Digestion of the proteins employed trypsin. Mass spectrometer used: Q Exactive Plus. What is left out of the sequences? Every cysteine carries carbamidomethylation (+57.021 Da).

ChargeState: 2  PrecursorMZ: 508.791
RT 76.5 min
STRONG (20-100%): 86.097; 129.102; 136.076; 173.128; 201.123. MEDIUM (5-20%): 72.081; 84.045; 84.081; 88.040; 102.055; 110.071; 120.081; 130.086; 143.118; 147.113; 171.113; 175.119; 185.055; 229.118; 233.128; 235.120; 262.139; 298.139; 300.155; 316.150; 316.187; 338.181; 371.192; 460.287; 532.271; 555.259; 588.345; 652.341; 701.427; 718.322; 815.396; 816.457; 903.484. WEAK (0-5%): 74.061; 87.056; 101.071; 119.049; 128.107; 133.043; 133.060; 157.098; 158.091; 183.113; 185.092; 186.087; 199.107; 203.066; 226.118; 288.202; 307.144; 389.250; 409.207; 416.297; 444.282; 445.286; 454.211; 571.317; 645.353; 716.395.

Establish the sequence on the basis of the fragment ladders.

Precursor m/z = 508.791, charge = 2+, neutral mass = 1015.567 Da.

y series, read from the C-terminus, beginning at water plus a proton (19.018):
y1 175.119: +156.101 = R
y2 288.202: +113.083 = L/I
y3 389.250: +101.048 = T
y4 460.287: +71.037 = A
y5 588.345: +128.058 = Q
y6 701.427: +113.082 = L/I
y7 816.457: +115.030 = D
y8 903.484: +87.027 = S
Taking the last y ion from MH+ leaves 113.09 = L/I

With a proton (1.007) as the starting point, the b ladder from the N-terminus reads:
b2 201.123: +200.116 = a gap that may be L/I + S, or T + V (this step gives no order)
b3 316.150: +115.027 = D

Matched peptide: LSDLQATLR. Calculated mass: 1015.566 Da. The mass differences alone cannot distinguish L from I.

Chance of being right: 0.99
Peak assignments: immonium T (74.061) | immonium Q-NH3 (84.045) | immonium L/I (86.097) | immonium D (88.040) | immonium Q (101.071) | y1-NH3+ (158.091) | a2+ (173.128) | y1+ (175.119) | b2-H2O+ (183.113) | int(SD-H2O) (185.055) | b2+ (201.123) | int(SD) (203.066) | int(DL) (229.118) | y2+ (288.202) | b3-H2O+ (298.139) | b3+ (316.150) | y3+ (389.250) | y4+ (460.287) | y5-NH3+ (571.317) | y5+ (588.345) | y6+ (701.427) | y7+ (816.457) | y8+ (903.484)